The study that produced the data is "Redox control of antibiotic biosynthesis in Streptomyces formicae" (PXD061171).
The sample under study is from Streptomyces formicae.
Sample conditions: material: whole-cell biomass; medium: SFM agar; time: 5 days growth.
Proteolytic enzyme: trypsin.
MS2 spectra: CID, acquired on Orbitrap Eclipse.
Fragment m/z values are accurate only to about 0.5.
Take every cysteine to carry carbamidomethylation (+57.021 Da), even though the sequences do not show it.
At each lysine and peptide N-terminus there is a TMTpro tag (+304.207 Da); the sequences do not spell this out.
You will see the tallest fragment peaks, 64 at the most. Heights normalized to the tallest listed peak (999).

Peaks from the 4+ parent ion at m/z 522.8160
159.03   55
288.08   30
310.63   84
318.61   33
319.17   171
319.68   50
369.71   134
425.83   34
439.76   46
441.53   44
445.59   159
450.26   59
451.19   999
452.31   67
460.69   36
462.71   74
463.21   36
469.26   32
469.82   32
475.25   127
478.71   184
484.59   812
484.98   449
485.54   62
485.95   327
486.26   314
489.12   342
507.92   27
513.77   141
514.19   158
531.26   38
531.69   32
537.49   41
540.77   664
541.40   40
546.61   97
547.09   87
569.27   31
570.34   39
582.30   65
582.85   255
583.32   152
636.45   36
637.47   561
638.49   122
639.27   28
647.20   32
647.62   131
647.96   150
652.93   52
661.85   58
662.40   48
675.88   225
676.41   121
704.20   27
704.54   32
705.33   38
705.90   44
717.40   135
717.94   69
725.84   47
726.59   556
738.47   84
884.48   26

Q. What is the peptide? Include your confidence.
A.
- LKEGQWTWK 98%

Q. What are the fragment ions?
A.
159.03	immonium W
319.17	y2++
369.71	y3++
451.19	y1
452.31	y1 M+1
582.85	b5++
637.47	y2
638.49	y2 M+1
675.88	b6++
717.40	b7-H2O++
726.59	b7++
738.47	y3